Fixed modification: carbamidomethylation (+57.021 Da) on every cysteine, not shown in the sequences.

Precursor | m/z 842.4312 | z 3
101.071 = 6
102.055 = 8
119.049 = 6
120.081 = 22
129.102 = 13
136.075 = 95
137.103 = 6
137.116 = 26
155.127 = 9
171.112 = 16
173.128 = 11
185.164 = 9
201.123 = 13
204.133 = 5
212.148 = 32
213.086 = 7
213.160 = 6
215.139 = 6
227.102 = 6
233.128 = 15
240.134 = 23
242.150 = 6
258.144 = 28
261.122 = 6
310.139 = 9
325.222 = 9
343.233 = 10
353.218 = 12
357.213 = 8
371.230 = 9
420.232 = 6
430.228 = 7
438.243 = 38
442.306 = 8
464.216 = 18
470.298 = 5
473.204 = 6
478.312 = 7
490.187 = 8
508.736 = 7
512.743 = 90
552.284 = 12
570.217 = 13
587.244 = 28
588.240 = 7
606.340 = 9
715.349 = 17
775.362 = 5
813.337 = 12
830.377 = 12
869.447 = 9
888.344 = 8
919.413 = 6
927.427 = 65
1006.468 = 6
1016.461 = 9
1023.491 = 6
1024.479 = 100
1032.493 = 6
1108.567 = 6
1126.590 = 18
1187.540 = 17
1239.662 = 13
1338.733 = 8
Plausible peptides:
1. LGSLVDEFK(+8)ELVYPPDYNPEGK(+8) (0.99)
PTMs: a heavy SILAC label on K9 and a heavy SILAC label on K22
Mass error: +0.4 ppm
Share of listed intensity explained: 84%
Precursor neutral mass: 2524.272 Da
What each peak is:
ion	m/z
y1	155.127
y2	212.148
y4	438.243
y5	552.284
y6	715.349
y7	830.377
y8	927.427
y8^2	464.216
y9	1024.479
y9^2	512.743
y10	1187.540
b2	171.112
b3	258.144
b4	371.230
b5	470.298
b10	1126.590
b11	1239.662
b12	1338.733
y1-H2O	137.116
y4-H2O	420.232
y7-NH3	813.337
y9-H2O	1006.468
b3-H2O	240.134
b4-H2O	353.218
b10-H2O	1108.567
a4	343.233
int(SL-CO)	173.128
int(LV-CO)	185.164
int(SL)	201.123
int(PD)	213.086
int(LV)	213.160
int(PE)	227.102
int(YP-CO)	233.128
int(YP)	261.122
int(PPD)	310.139
int(GSLV)	357.213
int(YPPD)	473.204
int(K(+8)ELV)	478.312
int(PPDYN)	587.244
imm. E	102.055
imm. F	120.081
imm. Y	136.075

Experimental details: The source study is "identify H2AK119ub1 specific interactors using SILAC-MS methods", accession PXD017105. Organism of origin: Homo sapiens. Experimental condition: strain: HEK293T; material: nuclear extract pull-down; extract: mononucleosome pull-down, in-gel digest; bait: H2AK119ub1 mononucleosome and unmodified H2A mononucleosome mixed. The digesting enzyme was trypsin. Setup: Q Exactive, HCD.